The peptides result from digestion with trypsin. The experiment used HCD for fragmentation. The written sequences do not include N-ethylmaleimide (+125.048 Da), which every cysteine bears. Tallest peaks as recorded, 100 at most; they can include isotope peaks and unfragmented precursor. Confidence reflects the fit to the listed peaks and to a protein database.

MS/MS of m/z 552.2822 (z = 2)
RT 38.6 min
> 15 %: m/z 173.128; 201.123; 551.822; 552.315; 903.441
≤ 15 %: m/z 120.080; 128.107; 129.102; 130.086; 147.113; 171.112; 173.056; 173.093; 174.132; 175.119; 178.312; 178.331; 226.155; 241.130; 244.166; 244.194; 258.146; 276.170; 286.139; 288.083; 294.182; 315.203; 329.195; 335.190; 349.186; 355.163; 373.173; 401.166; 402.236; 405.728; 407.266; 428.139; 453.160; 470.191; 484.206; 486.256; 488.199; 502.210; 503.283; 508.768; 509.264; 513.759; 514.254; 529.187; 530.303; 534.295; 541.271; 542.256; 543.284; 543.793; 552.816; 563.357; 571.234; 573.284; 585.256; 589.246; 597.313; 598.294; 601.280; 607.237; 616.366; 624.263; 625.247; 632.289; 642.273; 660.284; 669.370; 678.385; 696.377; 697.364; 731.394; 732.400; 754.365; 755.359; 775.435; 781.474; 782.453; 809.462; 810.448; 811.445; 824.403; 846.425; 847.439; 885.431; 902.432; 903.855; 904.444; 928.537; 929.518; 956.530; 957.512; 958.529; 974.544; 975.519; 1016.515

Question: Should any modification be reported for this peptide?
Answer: None.

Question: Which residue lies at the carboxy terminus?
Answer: Lysine, i.e. K.

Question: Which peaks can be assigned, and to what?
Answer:
mz,ion
147.11,y1 +K
244.17,y2 +P
315.20,y3 +A
402.24,y4 +S
503.28,y5 +T
616.37,y6 +I
731.39,y7 +D
846.43,y8 +D
903.44,y9 +G
508.77,y10++ +L
201.12,b2 +SL
258.15,b3 +G
373.17,b4 +D
488.20,b5 +D
601.28,b6 +I
129.10,y1-H2O
130.09,y1-NH3
226.16,y2-H2O
486.26,y5-NH3
885.43,y9-H2O
355.16,b4-H2O
470.19,b5-H2O
173.13,a2
573.28,a6
543.28,prec-H2O++
171.11,LG internal
173.06,GD internal
286.14,LGD internal
288.08,GDD internal
401.17,LGDD internal
174.13,a2 isotope
509.26,y10++ isotope
732.40,y7 isotope
904.44,y9 isotope

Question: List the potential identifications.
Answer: {"SLGDDITSAPK": 0.99}